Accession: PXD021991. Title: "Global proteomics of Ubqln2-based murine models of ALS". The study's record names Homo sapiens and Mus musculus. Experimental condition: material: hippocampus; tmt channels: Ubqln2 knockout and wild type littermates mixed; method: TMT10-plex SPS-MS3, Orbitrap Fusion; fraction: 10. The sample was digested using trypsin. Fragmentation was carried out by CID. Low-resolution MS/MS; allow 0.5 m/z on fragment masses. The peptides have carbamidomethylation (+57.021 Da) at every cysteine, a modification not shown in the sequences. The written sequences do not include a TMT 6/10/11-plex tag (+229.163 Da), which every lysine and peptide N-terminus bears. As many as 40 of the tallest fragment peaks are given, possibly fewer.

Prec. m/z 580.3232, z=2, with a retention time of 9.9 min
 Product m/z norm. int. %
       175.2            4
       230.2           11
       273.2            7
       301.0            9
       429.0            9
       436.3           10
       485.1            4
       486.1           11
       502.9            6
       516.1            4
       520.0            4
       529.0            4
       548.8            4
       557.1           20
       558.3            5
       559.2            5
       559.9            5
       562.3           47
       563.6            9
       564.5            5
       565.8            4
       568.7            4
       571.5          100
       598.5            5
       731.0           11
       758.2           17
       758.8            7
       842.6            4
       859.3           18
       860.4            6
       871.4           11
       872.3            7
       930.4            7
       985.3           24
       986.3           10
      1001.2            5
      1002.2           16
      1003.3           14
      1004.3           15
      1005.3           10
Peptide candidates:
- AQGASNLNR (prob. 99%)
Chemical formula: C44[13C]4H83N16[15N]O16; Mass error: +0.9 ppm; Explained intensity: 55%; Backbone bonds with an ion: 8 of 8; From protein: Neuron navigator 3 (Nav3, Q80TN7); Taxon: Mus musculus
Marked peaks:
301.0,b1
429.0,b2
486.1,b3
516.1,y4
557.1,b4
558.3,b4 iso1
571.5,precursor-H2O^2+
731.0,y7
758.2,b6
859.3,y8
860.4,y8 iso1
871.4,b7
872.3,b7 iso1
985.3,b8
986.3,b8 iso1